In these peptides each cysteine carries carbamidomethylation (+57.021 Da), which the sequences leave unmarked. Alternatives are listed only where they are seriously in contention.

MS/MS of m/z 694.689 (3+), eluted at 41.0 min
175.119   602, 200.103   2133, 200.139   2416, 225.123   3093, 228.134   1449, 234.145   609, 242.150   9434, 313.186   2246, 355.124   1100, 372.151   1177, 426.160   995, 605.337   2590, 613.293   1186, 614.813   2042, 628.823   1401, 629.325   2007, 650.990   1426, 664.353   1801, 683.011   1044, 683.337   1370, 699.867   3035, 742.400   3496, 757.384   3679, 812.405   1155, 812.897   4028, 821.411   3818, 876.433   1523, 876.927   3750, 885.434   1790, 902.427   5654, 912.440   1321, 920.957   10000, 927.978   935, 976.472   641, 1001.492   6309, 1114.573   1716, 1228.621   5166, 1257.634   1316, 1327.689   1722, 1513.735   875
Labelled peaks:
175.119 y1
605.337 y4
742.400 y5
902.427 y6
1001.492 y7
1114.573 y8
1228.621 y9
614.813 y9^2
1327.689 y10
664.353 y10^2
699.867 y11^2
1513.735 y12
757.384 y12^2
821.411 y13^2
885.434 y14^2
920.957 y15^2
242.150 b2
313.186 b3
812.405 y13-H2O^2
812.897 y13-NH3^2
876.433 y14-H2O^2
876.927 y14-NH3^2
912.440 y15-NH3^2
976.472 y16-NH3^2
225.123 b2-NH3
200.103 QA internal
200.139 NI-CO internal
228.134 NI internal
372.151 QQD internal
Best match: LQAQQDAVNIVCHSK[+114.0429]TR
Match confidence: firm
Mods: a diglycine remnant of ubiquitin on K15; Chemical formula: C85H144N30O29S; Calculated mass: 2081.0436 Da; Bond coverage: 13 of 16; From protein: 26S proteasome non-ATPase regulatory subunit 4 (Psmd4, O35226); Location: 26-42; Neutral mass: 2081.045 Da; Stretches of unproven order: L1-Q2, S14-T16

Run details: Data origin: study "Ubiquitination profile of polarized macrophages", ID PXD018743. Taxon: Mus musculus. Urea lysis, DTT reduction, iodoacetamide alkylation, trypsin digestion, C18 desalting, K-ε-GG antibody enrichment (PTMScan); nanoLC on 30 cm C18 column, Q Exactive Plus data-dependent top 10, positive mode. The proteins were cleaved with trypsin. For these spectra the fragmentation method was HCD.